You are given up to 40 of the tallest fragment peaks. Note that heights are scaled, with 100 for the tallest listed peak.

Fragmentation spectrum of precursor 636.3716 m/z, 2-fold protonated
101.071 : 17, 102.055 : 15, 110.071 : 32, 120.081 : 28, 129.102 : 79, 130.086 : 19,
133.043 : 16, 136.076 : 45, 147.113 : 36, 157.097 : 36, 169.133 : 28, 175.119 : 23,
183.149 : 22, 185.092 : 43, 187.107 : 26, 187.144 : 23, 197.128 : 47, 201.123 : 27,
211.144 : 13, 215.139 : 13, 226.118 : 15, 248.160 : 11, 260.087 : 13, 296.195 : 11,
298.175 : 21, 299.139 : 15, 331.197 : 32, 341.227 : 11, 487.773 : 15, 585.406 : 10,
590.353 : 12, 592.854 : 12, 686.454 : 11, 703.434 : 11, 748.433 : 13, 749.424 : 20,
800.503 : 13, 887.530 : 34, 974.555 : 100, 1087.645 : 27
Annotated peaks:
  157.097 a2
  175.119 y1
  185.092 b2
  298.175 b3
  585.406 y5
  592.854 y11++
  686.454 y6
  800.503 y7
  887.530 y8
  974.555 y9
  1087.645 y10
Suggested sequence: SPLSSNTALIIR (prob. 99%)
Modified residues: none | Elemental formula: C55H98N16O18 | Monoisotopic mass: 1270.7245 Da | Precursor mass error: +3.3 ppm | Organism: Nasonia vitripennis | Measured neutral mass: 1270.729 Da

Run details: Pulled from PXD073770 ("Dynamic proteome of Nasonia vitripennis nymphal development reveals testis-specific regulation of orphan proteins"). Sample organism: Nasonia vitripennis. Protein cleavage by trypsin. The measurements were made on Q Exactive HF.